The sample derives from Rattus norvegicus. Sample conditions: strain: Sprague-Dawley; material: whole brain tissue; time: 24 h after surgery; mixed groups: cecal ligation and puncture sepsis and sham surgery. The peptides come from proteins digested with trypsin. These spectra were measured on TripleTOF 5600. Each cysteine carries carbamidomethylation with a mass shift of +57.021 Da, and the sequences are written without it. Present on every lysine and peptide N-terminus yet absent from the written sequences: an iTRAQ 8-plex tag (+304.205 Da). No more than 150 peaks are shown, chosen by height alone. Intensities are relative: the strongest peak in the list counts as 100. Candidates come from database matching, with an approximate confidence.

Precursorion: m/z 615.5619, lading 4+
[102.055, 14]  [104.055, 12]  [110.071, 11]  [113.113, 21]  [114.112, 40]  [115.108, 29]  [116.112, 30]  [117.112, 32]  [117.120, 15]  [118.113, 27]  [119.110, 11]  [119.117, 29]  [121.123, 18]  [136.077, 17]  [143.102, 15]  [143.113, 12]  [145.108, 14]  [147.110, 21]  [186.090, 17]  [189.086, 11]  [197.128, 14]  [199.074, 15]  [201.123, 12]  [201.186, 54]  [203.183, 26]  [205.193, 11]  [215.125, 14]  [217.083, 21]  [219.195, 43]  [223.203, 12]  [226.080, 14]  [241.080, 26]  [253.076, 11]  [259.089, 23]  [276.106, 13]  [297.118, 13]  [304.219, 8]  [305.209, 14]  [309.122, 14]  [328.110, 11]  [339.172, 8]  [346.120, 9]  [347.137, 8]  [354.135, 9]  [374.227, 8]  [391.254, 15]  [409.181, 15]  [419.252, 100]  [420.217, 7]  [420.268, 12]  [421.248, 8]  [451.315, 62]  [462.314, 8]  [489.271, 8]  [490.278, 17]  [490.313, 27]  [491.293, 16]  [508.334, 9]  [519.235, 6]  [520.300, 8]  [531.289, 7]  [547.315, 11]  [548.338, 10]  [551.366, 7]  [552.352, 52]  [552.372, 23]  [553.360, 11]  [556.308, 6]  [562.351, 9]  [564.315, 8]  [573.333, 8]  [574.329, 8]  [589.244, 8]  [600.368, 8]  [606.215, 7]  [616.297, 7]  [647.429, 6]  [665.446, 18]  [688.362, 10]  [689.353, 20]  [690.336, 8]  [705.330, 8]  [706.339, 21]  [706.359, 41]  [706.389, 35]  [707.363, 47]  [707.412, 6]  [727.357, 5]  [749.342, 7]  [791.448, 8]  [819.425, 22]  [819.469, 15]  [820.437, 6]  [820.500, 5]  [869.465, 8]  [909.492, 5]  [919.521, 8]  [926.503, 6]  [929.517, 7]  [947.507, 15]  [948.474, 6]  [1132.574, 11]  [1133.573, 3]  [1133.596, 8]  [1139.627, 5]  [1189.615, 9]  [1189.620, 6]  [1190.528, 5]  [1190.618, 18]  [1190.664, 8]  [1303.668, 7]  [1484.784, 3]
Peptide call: NATDLQNAGMSEEELTK
Assignment confidence: 99%
Other possibilities: none close
Modified residues: only the fixed ones | Formula: C88[13C]14H171N27[15N]2O38S | Calculated mass: 2458.2471 Da | Precursor mass error: -11.6 ppm | Explained intensity: 39%
Fragment assignments: 102.055 [immonium E], 104.055 [immonium M], 113.113 [reporter], 114.112 [reporter], 115.108 [reporter], 116.112 [reporter], 117.112 [reporter], 117.120 [reporter], 118.113 [reporter], 119.110 [reporter], 119.117 [reporter], 121.123 [reporter], 305.209 [cleaved tag], 328.110 [int SEE-H2O], 346.120 [int SEE], 347.137 [int AGMS], 391.254 [a1], 419.252 [b1], 451.315 [y1], 552.372 [y2], 573.333 [b3-H2O], 647.429 [y3-H2O], 665.446 [y3], 688.362 [b4-H2O], 689.353 [b4-NH3], 706.359 [b4], 929.517 [b6-H2O], 947.507 [b6], 1132.574 [b8], 1133.573 [b8 iso1], 1139.627 [y7], 1189.615 [b9]